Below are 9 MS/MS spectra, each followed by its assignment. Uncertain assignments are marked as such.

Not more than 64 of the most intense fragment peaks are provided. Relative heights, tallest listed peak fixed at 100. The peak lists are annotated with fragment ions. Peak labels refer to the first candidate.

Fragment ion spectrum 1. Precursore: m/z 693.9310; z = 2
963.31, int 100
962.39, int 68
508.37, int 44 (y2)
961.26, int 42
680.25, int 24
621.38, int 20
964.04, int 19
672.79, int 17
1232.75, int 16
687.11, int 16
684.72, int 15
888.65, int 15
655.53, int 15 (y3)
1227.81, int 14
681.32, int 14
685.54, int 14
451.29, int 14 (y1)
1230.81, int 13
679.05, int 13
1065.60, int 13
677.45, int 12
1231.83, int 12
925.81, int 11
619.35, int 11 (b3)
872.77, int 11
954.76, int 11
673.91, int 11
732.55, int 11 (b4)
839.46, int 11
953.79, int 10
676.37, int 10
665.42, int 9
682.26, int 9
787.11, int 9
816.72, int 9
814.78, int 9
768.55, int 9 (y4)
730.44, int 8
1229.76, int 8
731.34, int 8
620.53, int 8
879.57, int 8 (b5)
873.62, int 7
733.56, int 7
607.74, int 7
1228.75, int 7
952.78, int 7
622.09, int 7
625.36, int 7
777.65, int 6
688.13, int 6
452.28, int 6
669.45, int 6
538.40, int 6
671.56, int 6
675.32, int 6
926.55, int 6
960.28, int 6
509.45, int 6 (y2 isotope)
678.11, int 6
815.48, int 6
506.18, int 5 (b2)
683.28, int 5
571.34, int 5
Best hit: (+304.21)-SNILFGK(+304.21)
Confidence: medium

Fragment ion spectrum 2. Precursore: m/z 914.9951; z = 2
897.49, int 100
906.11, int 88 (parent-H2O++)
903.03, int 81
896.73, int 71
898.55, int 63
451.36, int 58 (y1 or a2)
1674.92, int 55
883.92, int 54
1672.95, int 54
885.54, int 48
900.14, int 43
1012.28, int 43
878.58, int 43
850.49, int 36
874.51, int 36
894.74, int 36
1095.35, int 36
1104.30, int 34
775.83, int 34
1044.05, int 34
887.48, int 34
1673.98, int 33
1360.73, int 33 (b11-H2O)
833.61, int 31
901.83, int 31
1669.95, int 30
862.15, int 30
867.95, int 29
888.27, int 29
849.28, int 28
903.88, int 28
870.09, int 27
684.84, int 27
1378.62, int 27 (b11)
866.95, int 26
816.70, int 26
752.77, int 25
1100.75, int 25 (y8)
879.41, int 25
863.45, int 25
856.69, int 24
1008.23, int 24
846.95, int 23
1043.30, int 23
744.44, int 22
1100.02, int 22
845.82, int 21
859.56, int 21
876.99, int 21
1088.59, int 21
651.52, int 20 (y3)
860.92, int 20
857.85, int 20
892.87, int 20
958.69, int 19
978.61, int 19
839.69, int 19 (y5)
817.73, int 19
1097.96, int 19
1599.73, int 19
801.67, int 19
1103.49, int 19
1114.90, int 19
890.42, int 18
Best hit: (+304.21)-SSSYSSSSTTVK(+304.21)
Confidence: medium

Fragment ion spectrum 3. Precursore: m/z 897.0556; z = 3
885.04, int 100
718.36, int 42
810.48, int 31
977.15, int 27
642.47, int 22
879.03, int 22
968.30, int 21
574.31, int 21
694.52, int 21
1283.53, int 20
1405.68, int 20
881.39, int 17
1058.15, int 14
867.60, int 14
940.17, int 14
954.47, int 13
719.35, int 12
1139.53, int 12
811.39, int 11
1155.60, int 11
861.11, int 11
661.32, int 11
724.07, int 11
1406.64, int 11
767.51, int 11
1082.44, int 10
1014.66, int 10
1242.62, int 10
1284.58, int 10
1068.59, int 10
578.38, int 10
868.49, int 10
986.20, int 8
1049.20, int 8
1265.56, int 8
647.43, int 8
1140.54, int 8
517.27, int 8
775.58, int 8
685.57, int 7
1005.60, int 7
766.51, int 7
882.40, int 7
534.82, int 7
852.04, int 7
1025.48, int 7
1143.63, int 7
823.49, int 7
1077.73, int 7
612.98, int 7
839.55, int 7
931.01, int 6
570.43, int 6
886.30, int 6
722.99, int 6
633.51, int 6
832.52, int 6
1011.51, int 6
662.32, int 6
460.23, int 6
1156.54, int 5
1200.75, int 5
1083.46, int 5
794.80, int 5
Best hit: unknown

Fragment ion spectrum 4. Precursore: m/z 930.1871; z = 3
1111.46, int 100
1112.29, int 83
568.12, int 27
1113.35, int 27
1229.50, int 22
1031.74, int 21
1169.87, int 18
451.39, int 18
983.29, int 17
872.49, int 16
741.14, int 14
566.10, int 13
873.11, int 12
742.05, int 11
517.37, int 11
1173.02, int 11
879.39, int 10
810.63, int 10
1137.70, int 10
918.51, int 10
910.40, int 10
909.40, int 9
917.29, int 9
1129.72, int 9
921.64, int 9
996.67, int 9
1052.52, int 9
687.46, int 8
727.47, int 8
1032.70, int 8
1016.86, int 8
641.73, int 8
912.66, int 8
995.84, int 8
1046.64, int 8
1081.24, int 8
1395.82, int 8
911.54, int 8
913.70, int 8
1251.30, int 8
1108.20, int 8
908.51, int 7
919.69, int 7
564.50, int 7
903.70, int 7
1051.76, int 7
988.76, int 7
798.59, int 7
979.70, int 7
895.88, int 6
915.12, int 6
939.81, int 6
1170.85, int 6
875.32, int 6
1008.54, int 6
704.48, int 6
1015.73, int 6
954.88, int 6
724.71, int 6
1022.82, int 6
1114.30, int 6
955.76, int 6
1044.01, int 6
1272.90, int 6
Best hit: unknown

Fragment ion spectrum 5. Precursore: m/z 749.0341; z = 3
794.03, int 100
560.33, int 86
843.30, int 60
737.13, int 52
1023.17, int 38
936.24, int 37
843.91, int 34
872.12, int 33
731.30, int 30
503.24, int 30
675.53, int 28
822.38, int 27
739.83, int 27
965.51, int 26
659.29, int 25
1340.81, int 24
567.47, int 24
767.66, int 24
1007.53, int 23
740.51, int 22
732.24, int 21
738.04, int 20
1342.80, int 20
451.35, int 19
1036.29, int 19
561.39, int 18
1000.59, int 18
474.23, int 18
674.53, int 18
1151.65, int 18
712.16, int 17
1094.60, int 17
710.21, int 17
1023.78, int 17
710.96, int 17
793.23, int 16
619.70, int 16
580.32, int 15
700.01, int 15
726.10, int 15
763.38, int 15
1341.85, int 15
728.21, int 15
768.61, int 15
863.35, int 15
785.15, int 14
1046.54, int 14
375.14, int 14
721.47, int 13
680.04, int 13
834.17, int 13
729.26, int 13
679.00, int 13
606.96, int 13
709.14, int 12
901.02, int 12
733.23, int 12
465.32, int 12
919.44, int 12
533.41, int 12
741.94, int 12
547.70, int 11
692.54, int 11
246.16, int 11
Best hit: not identified

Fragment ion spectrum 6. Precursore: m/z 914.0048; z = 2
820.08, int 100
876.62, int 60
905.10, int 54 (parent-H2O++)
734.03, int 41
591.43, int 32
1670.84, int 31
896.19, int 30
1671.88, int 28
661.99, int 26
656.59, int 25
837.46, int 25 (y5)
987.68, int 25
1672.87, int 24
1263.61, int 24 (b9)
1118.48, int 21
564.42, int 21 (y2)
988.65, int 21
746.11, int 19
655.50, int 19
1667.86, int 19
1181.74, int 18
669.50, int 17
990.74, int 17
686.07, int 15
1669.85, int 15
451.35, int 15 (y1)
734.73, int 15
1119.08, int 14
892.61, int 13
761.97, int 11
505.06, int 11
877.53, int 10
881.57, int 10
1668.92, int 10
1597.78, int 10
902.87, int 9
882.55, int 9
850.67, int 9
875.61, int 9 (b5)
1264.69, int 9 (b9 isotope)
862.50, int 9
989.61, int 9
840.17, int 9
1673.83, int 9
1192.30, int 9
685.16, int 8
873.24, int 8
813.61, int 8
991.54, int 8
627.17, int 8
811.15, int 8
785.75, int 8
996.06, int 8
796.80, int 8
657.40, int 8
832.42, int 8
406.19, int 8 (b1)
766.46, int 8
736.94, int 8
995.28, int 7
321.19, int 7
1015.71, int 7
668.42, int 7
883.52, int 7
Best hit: (+304.21)-TLVQEDSADLK(+304.21)
Confidence: low

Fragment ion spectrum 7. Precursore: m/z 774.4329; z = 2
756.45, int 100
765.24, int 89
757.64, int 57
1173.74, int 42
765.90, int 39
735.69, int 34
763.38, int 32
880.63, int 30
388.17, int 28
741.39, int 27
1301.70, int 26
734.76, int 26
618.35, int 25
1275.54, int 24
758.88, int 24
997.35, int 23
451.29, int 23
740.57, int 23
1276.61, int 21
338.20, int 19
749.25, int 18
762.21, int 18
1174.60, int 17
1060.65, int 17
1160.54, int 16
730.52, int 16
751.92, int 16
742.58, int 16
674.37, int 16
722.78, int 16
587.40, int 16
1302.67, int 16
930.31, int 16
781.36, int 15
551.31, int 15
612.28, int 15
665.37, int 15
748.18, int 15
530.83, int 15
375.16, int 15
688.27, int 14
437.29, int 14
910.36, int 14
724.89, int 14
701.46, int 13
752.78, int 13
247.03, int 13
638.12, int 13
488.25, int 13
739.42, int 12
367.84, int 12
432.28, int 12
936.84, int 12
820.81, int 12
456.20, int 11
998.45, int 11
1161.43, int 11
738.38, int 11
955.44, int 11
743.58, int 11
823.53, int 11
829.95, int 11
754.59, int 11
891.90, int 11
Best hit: none found

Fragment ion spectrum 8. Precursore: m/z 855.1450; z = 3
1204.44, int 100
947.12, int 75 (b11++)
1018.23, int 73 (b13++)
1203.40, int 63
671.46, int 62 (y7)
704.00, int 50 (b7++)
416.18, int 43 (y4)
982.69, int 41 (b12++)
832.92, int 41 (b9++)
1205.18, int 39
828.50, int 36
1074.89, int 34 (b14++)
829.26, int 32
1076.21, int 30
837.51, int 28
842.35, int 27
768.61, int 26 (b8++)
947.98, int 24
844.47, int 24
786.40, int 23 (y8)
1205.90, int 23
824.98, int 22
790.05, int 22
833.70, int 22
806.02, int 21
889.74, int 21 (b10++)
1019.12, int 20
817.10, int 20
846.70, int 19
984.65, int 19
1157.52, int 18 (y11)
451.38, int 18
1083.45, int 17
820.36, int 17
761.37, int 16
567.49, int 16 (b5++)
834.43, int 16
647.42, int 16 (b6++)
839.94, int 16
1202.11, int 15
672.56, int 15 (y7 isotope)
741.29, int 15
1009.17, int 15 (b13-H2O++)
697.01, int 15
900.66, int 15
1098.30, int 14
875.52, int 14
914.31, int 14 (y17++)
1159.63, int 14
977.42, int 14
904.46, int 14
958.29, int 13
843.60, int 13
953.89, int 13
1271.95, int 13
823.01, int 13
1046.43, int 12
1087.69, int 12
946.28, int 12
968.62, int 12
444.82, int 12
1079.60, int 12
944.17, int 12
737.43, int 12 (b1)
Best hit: (+304.21)-K(+304.21)GPELC(+57.02)LEELDAAIPGSR
Confidence: fairly high
Matched intensity: 38%; Backbone bonds with an ion: 11 of 17; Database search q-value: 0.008; Order taken from the database: G2-L5, P15-R18

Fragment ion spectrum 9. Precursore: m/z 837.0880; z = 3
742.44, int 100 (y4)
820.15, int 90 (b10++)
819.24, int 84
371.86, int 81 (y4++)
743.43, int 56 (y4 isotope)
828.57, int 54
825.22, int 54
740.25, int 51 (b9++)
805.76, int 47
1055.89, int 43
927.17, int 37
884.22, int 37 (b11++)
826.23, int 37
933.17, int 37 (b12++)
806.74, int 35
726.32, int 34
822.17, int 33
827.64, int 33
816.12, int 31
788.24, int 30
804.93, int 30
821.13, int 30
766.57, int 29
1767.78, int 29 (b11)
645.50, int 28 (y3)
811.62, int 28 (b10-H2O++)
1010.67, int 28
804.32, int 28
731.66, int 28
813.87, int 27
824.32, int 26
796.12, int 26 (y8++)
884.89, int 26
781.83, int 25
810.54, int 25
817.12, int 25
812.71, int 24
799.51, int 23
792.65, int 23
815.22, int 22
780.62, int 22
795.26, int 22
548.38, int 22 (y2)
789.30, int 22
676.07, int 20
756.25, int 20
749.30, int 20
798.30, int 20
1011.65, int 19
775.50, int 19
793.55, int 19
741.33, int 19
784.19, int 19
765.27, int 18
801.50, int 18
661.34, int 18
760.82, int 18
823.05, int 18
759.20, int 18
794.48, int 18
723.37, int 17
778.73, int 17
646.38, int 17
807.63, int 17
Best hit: (+42.01)-MSC(+57.02)QQNQK(+304.21)QC(+57.02)QPPPK(+304.21)
Confidence: medium

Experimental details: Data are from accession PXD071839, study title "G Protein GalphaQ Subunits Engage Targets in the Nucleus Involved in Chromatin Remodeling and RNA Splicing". Sampled organism(s): Homo sapiens. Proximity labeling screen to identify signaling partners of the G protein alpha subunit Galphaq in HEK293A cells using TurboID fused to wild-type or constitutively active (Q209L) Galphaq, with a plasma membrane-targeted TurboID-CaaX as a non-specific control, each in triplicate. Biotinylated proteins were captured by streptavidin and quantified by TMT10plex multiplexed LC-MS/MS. Recorded for this sample: strain: HEK293A; material: cells; extract: streptavidin pulldown of biotinylated proteins; multiplexed conditions: Galphaq(Q209L)-TurboID, Galphaq(wild type)-TurboID, TurboID-CaaX control. Digestion protease: trypsin. Spectra were recorded on Orbitrap Fusion using CID fragmentation. The fragment scans are low resolution (about ±0.5 m/z).